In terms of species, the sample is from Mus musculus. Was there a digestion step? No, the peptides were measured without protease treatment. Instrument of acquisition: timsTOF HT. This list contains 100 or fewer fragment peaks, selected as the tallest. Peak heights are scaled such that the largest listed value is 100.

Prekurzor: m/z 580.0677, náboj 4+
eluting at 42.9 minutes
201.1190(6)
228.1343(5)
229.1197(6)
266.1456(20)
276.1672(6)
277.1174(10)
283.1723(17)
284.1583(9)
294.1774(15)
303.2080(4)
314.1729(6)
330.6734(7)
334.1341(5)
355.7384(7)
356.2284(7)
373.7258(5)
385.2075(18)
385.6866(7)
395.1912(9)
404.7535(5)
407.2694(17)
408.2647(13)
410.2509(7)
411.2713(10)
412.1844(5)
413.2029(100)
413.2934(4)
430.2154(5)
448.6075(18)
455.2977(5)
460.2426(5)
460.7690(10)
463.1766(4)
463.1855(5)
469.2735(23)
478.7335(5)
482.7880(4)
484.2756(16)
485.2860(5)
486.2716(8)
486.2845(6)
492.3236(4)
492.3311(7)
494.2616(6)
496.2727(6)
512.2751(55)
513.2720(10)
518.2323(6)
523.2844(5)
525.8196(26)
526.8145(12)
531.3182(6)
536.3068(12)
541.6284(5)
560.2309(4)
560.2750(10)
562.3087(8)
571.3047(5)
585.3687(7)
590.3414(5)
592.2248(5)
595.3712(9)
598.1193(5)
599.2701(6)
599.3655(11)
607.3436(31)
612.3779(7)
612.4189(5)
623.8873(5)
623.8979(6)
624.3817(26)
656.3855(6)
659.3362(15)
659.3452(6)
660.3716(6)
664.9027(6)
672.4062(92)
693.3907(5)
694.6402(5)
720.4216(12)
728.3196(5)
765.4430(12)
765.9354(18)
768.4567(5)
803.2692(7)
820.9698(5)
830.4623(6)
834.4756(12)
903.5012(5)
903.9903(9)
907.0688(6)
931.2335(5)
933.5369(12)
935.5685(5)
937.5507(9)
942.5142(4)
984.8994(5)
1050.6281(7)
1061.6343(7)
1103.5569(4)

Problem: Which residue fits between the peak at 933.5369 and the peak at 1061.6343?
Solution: For a gap of 128.0974, the match is lysine (K), with residue mass 128.0950.

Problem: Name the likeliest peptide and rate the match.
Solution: PSVEVFEGEPGKKVNLAELFK, very high, 99%

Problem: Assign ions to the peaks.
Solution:
* 228.1343 = NL internal
* 229.1197 = VE internal
* 266.1456 = b(3)-H2O
* 277.1174 = FE internal
* 284.1583 = b(3)
* 294.1774 = y(2)
* 314.1729 = LAE internal
* 385.2075 = a(4)
* 395.1912 = b(4)-H2O
* 407.2694 = y(3)
* 411.2713 = PGKK internal
* 413.2029 = b(4)
* 448.6075 = y(12)+++
* 455.2977 = KVNL internal
* 463.1855 = FEGE internal
* 484.2756 = a(5)
* 494.2616 = b(5)-H2O
* 512.2751 = b(5)
* 531.3182 = y(9)++
* 536.3068 = y(4)
* 595.3712 = y(10)++
* 607.3436 = y(5)
* 623.8873 = y(11)++
* 624.3817 = PGKKVN internal
* 659.3362 = b(6)
* 672.4062 = y(12)++
* 720.4216 = y(6)
* 765.4430 = y(14)++
* 820.9698 = y(15)-H2O++
* 834.4756 = y(7)
* 903.5012 = y(16)++
* 933.5369 = y(8)
* 1061.6343 = y(9)

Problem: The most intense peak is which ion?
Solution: The peak at m/z 413.2029 is the ion b(4), which here means the first 4 residues (PSVE), charge 1+.

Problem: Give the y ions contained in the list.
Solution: y2, y3, y4, y5, y6, y7, y8, y9, y10, y11, y12, y14 and y16.

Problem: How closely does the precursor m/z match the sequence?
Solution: Calculation gives m/z 580.0664, hence an error of +2.2 ppm.